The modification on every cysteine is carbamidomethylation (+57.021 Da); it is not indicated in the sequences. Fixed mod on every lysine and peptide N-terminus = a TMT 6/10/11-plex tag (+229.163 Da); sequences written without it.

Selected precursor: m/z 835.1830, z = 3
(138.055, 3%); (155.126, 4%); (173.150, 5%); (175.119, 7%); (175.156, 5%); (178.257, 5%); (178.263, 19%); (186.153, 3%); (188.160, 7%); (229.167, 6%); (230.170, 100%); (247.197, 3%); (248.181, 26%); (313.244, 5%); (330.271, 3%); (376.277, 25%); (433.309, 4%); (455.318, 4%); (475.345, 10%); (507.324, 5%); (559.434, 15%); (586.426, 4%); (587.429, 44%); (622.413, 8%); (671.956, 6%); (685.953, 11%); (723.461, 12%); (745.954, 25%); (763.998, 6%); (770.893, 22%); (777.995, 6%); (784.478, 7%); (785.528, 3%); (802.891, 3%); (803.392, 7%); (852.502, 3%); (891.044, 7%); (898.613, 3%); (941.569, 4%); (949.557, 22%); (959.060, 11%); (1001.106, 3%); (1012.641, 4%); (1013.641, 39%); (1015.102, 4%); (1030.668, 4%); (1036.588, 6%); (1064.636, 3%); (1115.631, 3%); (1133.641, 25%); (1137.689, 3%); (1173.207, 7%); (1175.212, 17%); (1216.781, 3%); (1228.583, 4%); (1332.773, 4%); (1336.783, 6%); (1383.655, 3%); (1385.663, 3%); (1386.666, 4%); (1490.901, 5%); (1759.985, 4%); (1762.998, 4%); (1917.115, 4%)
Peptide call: KPTLDKPSPETFVK
Certainty: 0.99
Modified residues: only the fixed ones; Molecular formula: C105[13C]16H199N21[15N]4O30; Theoretical neutral mass: 2502.5233 Da; Error: +1.6 ppm; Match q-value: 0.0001
Peak annotations:
* 230.170 = whole tag
* 376.277 = y1
* 455.318 = internal-KP
* 475.345 = y2
* 507.324 = b5++
* 559.434 = a1
* 587.429 = b1
* 622.413 = y3
* 685.953 = b6++
* 723.461 = y4
* 745.954 = y9++
* 777.995 = b8++
* 784.478 = internal-PTLDK
* 785.528 = b3
* 852.502 = y5
* 891.044 = b10++
* 898.613 = b4
* 941.569 = b11++
* 949.557 = y6
* 959.060 = y13++
* 1013.641 = b5
* 1015.102 = b12++
* 1036.588 = y7
* 1064.636 = b13++
* 1115.631 = y8-H2O
* 1133.641 = y8
* 1490.901 = y9
* 1917.115 = y13

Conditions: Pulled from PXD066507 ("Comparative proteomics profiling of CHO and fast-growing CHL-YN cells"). Biological source: Cricetulus griseus. Recorded for this sample: tmt channels: CHO-K1-IgG cells, CHL-YN-IgG cells, lung tissue (triplicates); fraction: 24. Cleaved with trypsin. Spectra from Orbitrap Fusion Lumos, fragmentation method HCD.